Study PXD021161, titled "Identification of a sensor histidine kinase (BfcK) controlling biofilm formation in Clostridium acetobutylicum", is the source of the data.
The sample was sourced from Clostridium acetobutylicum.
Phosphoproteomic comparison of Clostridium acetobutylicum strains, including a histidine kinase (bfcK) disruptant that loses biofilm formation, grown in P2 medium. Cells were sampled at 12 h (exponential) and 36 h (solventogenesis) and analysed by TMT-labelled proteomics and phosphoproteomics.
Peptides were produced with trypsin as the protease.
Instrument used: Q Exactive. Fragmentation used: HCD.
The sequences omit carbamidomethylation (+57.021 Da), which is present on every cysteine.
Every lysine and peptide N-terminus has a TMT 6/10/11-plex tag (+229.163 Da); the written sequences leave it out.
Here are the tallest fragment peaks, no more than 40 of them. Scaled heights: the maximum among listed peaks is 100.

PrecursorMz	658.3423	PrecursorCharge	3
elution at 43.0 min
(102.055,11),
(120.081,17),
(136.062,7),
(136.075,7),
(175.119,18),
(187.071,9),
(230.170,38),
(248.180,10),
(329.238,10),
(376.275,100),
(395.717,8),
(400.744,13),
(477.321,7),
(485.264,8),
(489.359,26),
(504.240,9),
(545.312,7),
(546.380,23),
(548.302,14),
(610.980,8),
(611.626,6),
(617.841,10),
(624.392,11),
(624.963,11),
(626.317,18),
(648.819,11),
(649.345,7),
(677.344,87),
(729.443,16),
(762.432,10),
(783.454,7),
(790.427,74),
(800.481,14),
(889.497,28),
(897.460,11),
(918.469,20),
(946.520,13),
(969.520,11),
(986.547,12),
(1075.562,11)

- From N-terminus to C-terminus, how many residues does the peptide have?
  It has 14 residues.

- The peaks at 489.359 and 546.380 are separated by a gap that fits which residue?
  Delta = 57.021; match: glycine (G) (residue mass 57.021).

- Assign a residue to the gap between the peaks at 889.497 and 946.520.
  Gap 57.023: glycine (G), residue mass 57.021.

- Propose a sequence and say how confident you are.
  NGFEIVGEAS(ph)NGLK
Conf.: 0.99
Other contenders: none found

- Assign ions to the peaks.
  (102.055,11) [immonium E],
(120.081,17) [immonium F],
(136.062,7) [unassigned],
(136.075,7) [unassigned],
(175.119,18) [unassigned],
(187.071,9) [int GE],
(230.170,38) [tag ion],
(248.180,10) [unassigned],
(329.238,10) [unassigned],
(376.275,100) [y1+],
(395.717,8) [unassigned],
(400.744,13) [y6-H3PO4++],
(477.321,7) [unassigned],
(485.264,8) [unassigned],
(489.359,26) [y2+],
(504.240,9) [unassigned],
(545.312,7) [unassigned],
(546.380,23) [y3+],
(548.302,14) [b3+],
(610.980,8) [unassigned],
(611.626,6) [unassigned],
(617.841,10) [unassigned],
(624.392,11) [unassigned],
(624.963,11) [unassigned],
(626.317,18) [unassigned],
(648.819,11) [unassigned],
(649.345,7) [a4+],
(677.344,87) [b4+],
(729.443,16) [y5-H3PO4+],
(762.432,10) [a5+],
(783.454,7) [unassigned],
(790.427,74) [b5+],
(800.481,14) [y6-H3PO4+],
(889.497,28) [b6+],
(897.460,11) [unassigned],
(918.469,20) [unassigned],
(946.520,13) [b7+],
(969.520,11) [unassigned],
(986.547,12) [y8-H3PO4+],
(1075.562,11) [b8+]

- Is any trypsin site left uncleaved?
  Missed sites: 0.

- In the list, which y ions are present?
  y1, y2 and y3.

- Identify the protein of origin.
  Stage 0 sporulation protein A homolog (cheY, Q97GZ7), residues 24 to 37.